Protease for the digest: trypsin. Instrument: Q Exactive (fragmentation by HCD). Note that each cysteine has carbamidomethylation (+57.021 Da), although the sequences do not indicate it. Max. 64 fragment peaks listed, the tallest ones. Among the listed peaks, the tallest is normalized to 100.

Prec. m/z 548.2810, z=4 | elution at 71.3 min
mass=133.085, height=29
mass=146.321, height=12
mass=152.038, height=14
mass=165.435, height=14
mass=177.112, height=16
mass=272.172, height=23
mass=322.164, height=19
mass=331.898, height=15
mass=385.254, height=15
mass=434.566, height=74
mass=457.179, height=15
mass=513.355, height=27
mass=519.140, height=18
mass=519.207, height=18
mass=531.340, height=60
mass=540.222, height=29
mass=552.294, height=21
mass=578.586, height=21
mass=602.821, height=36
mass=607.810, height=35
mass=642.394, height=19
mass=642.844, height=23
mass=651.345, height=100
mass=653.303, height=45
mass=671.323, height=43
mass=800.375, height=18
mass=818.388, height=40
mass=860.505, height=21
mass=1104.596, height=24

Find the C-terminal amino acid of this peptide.
Arginine, R.

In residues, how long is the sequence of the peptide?
It contains 19 residues.

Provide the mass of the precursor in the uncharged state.
Result 2189.095 Da; calc: (m/z − 1.00728) × 4.

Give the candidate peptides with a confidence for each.
DGHFTLFAPTNEAFEKLPR
Posterior probability: 0.99
Lower-ranked matches: none

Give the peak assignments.
| m/z | ion |
|---|---|
| 272.172 | y2 |
| 385.254 | y3 |
| 434.566 | y11^3 |
| 457.179 | b4 |
| 513.355 | y4 |
| 540.222 | b5-H2O |
| 552.294 | y9^2 |
| 602.821 | y10^2 |
| 642.394 | y5 |
| 642.844 | y11-NH3^2 |
| 651.345 | y11^2 |
| 653.303 | b6-H2O |
| 671.323 | b6 |
| 800.375 | b7-H2O |
| 818.388 | b7 |
| 860.505 | y7 |

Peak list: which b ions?
b4, b6 and b7.